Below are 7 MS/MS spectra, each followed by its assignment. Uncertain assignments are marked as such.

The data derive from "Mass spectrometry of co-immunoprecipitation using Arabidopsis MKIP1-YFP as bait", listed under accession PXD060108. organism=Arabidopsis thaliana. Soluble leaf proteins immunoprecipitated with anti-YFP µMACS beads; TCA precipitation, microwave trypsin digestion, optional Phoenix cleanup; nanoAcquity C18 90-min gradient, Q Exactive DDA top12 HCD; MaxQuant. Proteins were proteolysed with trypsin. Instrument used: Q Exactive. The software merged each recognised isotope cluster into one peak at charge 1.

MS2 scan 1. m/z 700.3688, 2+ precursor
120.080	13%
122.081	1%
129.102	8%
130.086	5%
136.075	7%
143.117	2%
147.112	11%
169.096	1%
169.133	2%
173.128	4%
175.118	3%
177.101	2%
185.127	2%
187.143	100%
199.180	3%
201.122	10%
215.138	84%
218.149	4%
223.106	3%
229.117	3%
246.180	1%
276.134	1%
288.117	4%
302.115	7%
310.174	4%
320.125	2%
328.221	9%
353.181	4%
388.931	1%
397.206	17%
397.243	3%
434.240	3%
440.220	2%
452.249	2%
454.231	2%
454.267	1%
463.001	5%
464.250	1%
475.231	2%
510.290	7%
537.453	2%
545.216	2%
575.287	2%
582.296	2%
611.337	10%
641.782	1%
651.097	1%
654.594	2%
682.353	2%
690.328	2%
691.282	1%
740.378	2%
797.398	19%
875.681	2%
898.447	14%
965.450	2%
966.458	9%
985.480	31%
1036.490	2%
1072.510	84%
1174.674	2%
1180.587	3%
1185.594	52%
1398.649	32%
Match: TLLSSTGETISYK [99%]
Annotated peaks: y1-H2O = 129.10, y1-NH3 = 130.09, immonium Y = 136.08, y1 = 147.11, internal-LS-CO = 173.13, a2 = 187.14, internal-LS = 201.12, b2 = 215.14, internal-TGE = 288.12, y2 = 310.17, b3 = 328.22, y3 = 397.21, b4-H2O = 397.24, y4 = 510.29, y5 = 611.34, y6 = 740.38, y7 = 797.40, y8 = 898.45, y9 = 985.48, y10 = 1072.51, y11 = 1185.59

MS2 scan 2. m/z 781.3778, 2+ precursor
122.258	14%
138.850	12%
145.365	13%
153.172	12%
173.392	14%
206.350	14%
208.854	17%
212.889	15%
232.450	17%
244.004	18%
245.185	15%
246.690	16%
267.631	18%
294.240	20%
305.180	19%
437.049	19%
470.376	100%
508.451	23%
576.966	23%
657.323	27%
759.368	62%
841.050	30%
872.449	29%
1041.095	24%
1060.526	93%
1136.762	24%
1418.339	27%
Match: DPTSTSTINAQSPSR [60%]
Annotated peaks: y7 = 759.37, y8 = 872.45, y10 = 1060.53

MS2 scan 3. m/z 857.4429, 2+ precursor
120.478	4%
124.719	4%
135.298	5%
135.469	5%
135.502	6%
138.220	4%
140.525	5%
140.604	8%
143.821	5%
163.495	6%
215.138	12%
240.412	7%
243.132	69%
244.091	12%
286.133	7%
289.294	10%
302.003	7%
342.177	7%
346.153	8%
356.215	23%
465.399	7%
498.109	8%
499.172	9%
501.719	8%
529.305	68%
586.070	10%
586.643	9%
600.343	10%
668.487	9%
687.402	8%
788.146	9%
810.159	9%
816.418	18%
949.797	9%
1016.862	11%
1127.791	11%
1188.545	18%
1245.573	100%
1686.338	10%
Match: LEILGGNNSSEAPLSGR [90%]
Annotated peaks: a2 = 215.14, b2 = 243.13, internal-LGGN = 342.18, b3 = 356.22, y5 = 529.31, y6 = 600.34, y8 = 816.42, y12 = 1188.55, y13 = 1245.57

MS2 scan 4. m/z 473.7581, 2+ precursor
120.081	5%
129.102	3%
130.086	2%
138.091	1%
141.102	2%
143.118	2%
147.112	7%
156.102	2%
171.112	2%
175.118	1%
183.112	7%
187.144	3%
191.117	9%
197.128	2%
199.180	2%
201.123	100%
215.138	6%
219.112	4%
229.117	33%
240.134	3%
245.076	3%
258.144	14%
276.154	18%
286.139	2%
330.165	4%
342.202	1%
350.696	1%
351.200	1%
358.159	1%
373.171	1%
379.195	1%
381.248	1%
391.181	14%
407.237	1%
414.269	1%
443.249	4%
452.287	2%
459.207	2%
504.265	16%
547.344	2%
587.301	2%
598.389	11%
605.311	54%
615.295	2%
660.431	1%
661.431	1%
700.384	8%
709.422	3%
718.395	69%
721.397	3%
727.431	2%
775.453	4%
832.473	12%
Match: DLLTLDEK [99%]
Annotated peaks: y1-H2O = 129.10, y1-NH3 = 130.09, y1 = 147.11, internal-LT-CO = 187.14, internal-LT-H2O = 197.13, a2 = 201.12, internal-LT = 215.14, b2 = 229.12, internal-DE = 245.08, y2-H2O = 258.14, y2 = 276.15, internal-TLD = 330.17, b3 = 342.20, y6-H2O²⁺ = 350.70, internal-LDE = 358.16, y3-H2O = 373.17, y3 = 391.18, y7-H2O²⁺ = 407.24, b4 = 443.25, internal-TLDE = 459.21, y4 = 504.27, y5-H2O = 587.30, y5 = 605.31, y6-H2O = 700.38, y6 = 718.40

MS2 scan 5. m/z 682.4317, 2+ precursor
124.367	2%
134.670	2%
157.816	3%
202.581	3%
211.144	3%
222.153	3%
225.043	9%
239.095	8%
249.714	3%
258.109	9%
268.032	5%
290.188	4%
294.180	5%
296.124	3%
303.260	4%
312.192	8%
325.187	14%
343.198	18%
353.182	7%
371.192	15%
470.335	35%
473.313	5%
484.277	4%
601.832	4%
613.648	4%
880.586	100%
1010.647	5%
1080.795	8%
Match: EAGLIPTLVPLIK [90%]
Annotated peaks: internal-IP = 211.14, b3 = 258.11, internal-IPT-H2O = 294.18, internal-IPT = 312.19, a4 = 343.20, b4-H2O = 353.18, b4 = 371.19, y4 = 470.34, b5 = 484.28, y8 = 880.59

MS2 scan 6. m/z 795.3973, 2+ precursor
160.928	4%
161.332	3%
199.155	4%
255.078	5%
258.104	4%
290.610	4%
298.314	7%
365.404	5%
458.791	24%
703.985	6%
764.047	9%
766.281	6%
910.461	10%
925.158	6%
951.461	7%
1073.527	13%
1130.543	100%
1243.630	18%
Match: SSATLGYTEWFLSK [90%]
Annotated peaks: y7 = 910.46, y8 = 1073.53, y9 = 1130.54, y10 = 1243.63

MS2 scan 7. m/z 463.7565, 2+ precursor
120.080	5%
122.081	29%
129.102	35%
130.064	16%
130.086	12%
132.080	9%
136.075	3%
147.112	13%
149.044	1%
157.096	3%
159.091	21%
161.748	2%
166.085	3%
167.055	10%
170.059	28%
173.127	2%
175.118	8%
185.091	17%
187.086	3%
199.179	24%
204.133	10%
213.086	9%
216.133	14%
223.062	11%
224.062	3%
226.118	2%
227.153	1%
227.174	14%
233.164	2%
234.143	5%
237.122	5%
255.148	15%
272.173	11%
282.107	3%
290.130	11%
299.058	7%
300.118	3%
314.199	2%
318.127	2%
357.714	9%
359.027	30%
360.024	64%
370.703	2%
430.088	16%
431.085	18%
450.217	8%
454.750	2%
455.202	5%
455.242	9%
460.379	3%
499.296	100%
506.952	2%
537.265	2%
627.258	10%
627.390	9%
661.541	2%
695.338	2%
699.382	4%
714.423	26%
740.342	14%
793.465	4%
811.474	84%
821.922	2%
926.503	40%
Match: DPSKPQVR [95%]
Annotated peaks: y1 = 175.12, a2 = 185.09, b2 = 213.09, b3-H2O = 282.11, b3 = 300.12, y5²⁺ = 314.20, y6²⁺ = 357.71, precursor-H2O²⁺ = 454.75, precursor-NH3²⁺ = 455.24, y4 = 499.30, y5 = 627.39, y6 = 714.42, y7-H2O = 793.47, y7 = 811.47, precursor = 926.50